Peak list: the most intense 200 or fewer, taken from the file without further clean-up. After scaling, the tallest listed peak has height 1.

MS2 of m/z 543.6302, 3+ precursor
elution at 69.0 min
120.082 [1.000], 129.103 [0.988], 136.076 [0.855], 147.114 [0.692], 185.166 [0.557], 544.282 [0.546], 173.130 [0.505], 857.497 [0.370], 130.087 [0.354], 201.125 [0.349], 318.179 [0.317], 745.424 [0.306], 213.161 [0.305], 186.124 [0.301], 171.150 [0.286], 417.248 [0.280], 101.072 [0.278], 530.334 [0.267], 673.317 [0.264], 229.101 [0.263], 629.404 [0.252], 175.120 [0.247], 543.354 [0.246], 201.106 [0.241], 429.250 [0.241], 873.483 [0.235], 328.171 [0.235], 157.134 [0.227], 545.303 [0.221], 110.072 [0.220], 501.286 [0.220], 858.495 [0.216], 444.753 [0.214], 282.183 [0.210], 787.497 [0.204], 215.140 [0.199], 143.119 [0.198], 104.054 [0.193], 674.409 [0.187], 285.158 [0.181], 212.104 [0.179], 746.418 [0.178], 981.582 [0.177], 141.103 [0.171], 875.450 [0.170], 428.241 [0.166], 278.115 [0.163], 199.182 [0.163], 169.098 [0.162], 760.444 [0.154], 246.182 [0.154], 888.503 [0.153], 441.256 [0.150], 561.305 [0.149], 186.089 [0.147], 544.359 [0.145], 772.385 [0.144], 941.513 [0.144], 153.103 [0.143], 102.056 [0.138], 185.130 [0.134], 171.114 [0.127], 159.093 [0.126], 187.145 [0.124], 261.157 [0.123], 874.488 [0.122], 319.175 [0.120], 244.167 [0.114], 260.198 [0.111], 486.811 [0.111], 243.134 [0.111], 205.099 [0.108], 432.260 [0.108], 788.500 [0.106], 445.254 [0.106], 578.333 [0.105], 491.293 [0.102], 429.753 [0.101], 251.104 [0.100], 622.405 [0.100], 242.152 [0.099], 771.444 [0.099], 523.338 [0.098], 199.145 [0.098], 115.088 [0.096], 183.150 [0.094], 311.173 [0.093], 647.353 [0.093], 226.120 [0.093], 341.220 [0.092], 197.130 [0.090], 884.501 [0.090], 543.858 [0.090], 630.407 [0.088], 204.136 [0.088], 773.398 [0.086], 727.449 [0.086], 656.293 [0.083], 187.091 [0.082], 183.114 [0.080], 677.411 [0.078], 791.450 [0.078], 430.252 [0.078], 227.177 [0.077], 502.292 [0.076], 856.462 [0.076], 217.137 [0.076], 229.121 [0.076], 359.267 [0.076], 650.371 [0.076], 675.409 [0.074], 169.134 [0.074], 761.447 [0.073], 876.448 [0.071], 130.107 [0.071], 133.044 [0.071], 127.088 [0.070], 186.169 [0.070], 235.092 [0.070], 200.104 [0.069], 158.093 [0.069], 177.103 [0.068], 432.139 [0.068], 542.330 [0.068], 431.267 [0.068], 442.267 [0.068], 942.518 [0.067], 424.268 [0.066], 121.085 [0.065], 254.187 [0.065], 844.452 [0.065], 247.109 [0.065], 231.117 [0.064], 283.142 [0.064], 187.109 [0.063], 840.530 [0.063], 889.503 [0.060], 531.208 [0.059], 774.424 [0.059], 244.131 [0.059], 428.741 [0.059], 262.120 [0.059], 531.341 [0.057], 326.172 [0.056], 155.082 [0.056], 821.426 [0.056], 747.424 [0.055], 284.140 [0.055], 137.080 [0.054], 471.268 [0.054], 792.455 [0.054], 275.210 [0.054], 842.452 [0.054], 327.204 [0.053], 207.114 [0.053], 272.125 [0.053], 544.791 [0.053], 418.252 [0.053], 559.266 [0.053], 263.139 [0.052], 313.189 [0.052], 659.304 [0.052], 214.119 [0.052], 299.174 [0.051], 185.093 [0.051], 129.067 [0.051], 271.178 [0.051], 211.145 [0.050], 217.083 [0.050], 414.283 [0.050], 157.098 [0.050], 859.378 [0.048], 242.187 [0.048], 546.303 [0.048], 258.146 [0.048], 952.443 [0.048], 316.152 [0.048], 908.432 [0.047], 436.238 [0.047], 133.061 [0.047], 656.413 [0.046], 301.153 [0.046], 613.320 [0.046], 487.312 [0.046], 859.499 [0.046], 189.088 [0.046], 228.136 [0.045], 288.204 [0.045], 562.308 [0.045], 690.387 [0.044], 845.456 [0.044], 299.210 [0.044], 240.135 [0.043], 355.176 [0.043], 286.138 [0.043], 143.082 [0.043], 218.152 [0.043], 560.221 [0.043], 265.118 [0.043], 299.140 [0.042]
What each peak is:
mz,ion
147.114,y1
261.157,y2
318.179,y3
417.248,y4
530.334,y5
629.404,y6
760.444,y7
857.497,y8
429.250,y8²⁺
242.187,b2
673.317,b6
772.385,b7
129.103,y1-H2O
130.087,y1-NH3
244.131,y2-NH3
301.153,y3-NH3
656.293,b6-NH3
647.353,b12-H2O²⁺
104.054,imm. M
130.107,y1-H2O isotope
418.252,y4 isotope
429.753,y8²⁺ isotope
430.252,y8²⁺ 2nd isotope
531.341,y5 isotope
630.407,y6 isotope
761.447,y7 isotope
858.495,y8 isotope
859.499,y8 2nd isotope
Putative peptide: IKDSDNVPMVLVGNK, 0.99
PTMs: none; Monoisotopic mass: 1627.8603 Da; Precursor mass error: +5.2 ppm; Share of listed intensity explained: 22%; Cleavages seen: 10 of 14; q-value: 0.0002; Source protein: Ras-related protein RSR1 (RSR1, P52498)
Further peaks fit a co-eluting peptide: RGPLVVYAQDNGIVK [z=3] - y2 246.182, y3 359.267, b4 424.268, b5 523.338, b6 622.405, y8 844.452

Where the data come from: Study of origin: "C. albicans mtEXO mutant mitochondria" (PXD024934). The sample originates from Candida albicans. Conditions of this sample: material: isolated mitochondria; extract: FASP trypsin digest. Proteolysis: trypsin. Fragmentation: HCD; instrument: LTQ Orbitrap Elite.